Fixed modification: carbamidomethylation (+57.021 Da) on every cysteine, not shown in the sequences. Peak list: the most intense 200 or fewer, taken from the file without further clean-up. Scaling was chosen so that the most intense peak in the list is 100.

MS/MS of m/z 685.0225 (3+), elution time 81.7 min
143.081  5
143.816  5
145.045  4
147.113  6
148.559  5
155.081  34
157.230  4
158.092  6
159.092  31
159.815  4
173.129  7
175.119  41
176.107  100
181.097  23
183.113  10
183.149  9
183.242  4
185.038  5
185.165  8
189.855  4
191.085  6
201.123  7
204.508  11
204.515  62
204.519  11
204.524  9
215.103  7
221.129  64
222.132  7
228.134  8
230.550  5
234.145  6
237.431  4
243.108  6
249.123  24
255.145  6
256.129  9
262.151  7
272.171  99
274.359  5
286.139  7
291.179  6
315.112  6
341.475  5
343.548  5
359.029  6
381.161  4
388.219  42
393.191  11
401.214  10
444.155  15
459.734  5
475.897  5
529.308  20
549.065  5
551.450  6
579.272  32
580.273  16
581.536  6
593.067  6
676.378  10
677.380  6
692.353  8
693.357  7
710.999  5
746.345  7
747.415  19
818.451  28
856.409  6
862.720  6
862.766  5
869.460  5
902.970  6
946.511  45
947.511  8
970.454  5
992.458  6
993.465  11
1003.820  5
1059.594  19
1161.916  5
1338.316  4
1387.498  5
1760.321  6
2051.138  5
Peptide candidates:
#1 FTPGTFTNQIQAAFKEPR, 0.99
Molecular formula: C94H141N25O27 | Calculated mass: 2052.0429 Da | Mass error: +1.4 ppm | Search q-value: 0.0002
Peak identities: y1-NH3 (158.09), y1 (175.12), a2 (221.13), a2 isotope (222.13), b2 (249.12), y2-NH3 (255.15), internal TPG (256.13), y2 (272.17), y3 (401.21), y4 (529.31), y5 (676.38), y5 isotope (677.38), y6 (747.42), y7 (818.45), y16++ (902.97), y8 (946.51), y8 isotope (947.51), y9 (1059.59)

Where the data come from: Proteins were subjected to digestion with trypsin. The measurements were made on Q Exactive.